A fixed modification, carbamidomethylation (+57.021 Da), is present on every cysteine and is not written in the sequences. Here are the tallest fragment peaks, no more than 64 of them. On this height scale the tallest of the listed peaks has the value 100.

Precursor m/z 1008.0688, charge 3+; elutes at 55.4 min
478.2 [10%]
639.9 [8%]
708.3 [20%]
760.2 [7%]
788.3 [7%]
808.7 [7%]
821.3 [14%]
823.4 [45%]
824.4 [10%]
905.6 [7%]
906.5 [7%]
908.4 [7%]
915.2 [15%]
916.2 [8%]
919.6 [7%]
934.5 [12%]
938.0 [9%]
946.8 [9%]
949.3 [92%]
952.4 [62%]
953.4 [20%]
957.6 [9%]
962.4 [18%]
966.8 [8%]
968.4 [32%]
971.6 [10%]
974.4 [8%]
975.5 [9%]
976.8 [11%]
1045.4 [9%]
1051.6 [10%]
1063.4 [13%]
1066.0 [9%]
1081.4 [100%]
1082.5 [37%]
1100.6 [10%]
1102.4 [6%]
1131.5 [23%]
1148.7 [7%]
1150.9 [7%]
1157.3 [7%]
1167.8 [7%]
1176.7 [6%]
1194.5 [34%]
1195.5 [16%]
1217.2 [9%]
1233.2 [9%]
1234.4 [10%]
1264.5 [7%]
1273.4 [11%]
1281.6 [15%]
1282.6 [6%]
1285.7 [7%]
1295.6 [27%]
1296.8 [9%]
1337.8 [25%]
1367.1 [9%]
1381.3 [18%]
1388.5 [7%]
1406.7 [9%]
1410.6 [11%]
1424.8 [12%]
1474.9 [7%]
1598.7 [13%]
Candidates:
* SYDKPMVDDDDEGMETLEEDTEESSR (high, 99%)
Modified residues: none
Calculated monoisotopic mass: 3021.1863 Da
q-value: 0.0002
Interpreted peaks:
478.2 y4
708.3 y6
823.4 y7
952.4 y8
1081.4 y9
1194.5 y10
1295.6 y11
1150.9 y20^2+
821.3 b7
1051.6 b9
1281.6 b11
1410.6 b12
1598.7 b14
915.2 b16^2+
971.6 b17^2+
1100.6 b19^2+
1273.4 b22^2+
1337.8 b23^2+
1381.3 b24^2+
934.5 y8-H2O
1063.4 y9-H2O
1406.7 y12-H2O
962.4 b17-H2O^2+
908.4 a8
1424.8 y12 or b25^2+
824.4 y7 13C
953.4 y8 13C
1082.5 y9 13C
1195.5 y10 13C
1282.6 b11 13C
1296.8 y11 13C

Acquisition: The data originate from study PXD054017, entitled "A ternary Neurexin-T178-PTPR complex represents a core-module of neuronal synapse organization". The study's record names Mus musculus and Rattus norvegicus. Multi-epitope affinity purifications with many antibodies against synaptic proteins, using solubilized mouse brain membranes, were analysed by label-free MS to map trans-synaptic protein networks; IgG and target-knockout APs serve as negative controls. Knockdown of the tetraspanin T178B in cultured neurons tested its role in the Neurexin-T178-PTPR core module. The peptides result from digestion with trypsin. MS/MS fragmentation: CID. Fragments were measured at unit resolution, so match them within 0.5 m/z.